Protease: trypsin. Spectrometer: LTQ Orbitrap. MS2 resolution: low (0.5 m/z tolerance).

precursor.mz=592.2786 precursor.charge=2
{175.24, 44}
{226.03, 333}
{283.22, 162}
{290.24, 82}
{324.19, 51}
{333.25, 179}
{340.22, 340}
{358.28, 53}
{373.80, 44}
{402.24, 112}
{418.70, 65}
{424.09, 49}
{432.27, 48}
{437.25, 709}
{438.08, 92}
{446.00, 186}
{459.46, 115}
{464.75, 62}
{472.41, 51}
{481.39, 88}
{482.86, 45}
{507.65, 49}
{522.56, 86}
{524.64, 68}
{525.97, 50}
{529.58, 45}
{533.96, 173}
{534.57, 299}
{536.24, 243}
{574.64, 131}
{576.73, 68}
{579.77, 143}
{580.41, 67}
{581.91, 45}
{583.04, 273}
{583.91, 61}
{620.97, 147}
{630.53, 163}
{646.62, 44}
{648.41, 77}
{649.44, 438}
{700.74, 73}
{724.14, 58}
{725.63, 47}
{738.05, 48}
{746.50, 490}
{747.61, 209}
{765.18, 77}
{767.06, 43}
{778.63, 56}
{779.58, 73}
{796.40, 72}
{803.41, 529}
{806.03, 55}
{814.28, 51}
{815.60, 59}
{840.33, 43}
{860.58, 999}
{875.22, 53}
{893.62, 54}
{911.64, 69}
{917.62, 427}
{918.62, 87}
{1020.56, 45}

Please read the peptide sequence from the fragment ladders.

Precursor m/z 592.2786, charge 2+, neutral mass 1182.543 Da.

Reading from the C-terminal end, the y series starts at water plus a proton (19.018):
y1 175.24: +156.22 = R
y2 290.24: +115.00 = D
y3 437.25: +147.01 = F
y4 536.24: +98.99 = V
y5 649.44: +113.20 = L/I
y6 746.50: +97.06 = P
y7 803.41: +56.91 = G
y8 860.58: +57.17 = G
y9 917.62: +57.04 = G
Beyond the last y ion, up to the whole peptide (MH+): 265.93 = a gap, perhaps E + H

b-ion series, N-terminus onward, starting at 1.007 (a proton):
b? 324.19: +323.18 = a gap, perhaps C(+57.02) + Y, or H + W
b? 648.41: +324.22 = unidentified residues

Sequence with mass gaps: <gap 265.93>GGGPLVFDR. I and L are not distinguished.

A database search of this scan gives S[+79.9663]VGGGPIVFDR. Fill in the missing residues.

S[+79.9663]V weighs 266.067, for the gap of 265.93.
Total: 1182.543 Da calculated, 1182.543 Da from the precursor.

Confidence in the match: confident
Labelled peaks: [(860.58, "y8"), (437.25, "y3"), (803.41, "y7"), (746.50, "y6"), (649.44, "y5"), (917.62, "y9"), (340.22, "b5-H3PO4"), (226.03, "b3-H3PO4"), (536.24, "y4"), (747.61, "y6 M+1"), (283.22, "b4-H3PO4"), (459.46, "y9(2+)"), (402.24, "y7(2+)"), (918.62, "y9 M+1"), (290.24, "y2"), (648.41, "b7"), (796.40, "b9-H3PO4"), (911.64, "b10-H3PO4"), (324.19, "b3"), (175.24, "y1"), (373.80, "y6(2+)")]